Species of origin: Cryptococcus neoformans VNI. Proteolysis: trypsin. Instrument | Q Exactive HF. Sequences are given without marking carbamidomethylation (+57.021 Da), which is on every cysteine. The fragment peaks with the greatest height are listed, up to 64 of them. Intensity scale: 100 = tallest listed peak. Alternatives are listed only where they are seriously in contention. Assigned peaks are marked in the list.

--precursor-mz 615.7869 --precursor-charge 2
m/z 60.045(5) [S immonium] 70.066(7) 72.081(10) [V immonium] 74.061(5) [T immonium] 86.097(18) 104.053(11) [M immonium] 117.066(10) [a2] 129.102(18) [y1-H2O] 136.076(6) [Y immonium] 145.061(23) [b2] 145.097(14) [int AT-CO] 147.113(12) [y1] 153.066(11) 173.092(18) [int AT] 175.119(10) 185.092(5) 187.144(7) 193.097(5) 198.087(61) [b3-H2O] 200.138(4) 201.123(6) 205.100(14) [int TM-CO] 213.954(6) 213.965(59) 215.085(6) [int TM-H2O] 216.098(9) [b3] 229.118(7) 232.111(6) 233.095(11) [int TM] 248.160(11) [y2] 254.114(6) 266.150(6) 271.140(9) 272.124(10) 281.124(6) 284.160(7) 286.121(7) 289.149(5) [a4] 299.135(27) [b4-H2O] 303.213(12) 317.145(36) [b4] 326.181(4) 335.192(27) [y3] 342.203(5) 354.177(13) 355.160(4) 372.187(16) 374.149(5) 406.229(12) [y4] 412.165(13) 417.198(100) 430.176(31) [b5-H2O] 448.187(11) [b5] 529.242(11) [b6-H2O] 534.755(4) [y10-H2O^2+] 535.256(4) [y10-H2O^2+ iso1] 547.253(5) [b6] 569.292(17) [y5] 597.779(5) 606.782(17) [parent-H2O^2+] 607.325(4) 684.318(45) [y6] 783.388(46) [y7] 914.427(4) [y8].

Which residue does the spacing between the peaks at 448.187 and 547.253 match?
The interval measures 99.066 and matches valine (V), residue mass 99.068.

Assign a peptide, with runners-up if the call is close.
1. GSATMVDYASTK | secure

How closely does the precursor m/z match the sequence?
By calculation the m/z is 615.7872, which means an error of -0.5 ppm.

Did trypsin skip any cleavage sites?
No missed cleavages.